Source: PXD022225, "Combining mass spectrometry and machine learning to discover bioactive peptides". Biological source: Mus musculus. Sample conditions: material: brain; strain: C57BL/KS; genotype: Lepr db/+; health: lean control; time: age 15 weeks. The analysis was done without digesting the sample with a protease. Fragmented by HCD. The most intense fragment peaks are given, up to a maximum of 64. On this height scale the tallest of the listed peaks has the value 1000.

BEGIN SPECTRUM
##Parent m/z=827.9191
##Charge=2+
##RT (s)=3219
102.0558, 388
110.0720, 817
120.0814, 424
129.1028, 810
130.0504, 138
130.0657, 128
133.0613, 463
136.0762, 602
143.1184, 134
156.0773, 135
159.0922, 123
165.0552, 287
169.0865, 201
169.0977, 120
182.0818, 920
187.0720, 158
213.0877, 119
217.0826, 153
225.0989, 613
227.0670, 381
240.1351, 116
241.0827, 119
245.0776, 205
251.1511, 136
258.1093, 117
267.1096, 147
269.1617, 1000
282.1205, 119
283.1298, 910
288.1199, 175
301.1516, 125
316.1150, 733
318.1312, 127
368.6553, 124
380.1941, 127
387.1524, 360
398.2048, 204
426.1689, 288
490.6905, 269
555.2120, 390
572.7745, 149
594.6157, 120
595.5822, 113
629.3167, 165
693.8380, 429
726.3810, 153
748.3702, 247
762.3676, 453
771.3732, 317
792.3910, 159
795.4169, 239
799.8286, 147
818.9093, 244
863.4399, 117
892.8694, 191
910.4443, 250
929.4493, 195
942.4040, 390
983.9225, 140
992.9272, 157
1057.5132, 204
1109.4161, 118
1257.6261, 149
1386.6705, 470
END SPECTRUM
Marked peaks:
269.1617	y2 +HL
398.2048	y3 +E
726.3810	y6 +SQL
863.4399	y7 +H
792.3910	b6
929.4493	b7 +H
572.7745	b9^2 +SQ
1257.6261	b10 +L
629.3167	b10^2
1386.6705	b11 +E
693.8380	b11^2
762.3676	b12^2 +H
251.1511	y2-18
380.1941	y3-18
241.0827	b2-18
818.9093	parent-18^2
102.0558	immonium E
110.0720	immonium H
136.0762	immonium Y
Candidate: [+42.0106]-TDRYTIHSQLEHL
Chance of being right: 0.99
Could also be: none close
Chemical formula: C72H111N21O24; Monoisotopic mass: 1653.8111 Da; Error: +7.6 ppm; Share of listed intensity explained: 33%; Backbone bonds with an ion: 6 of 12; Neutral mass: 1653.824 Da; Residues whose order the peaks leave open: T1-I6, S8-Q9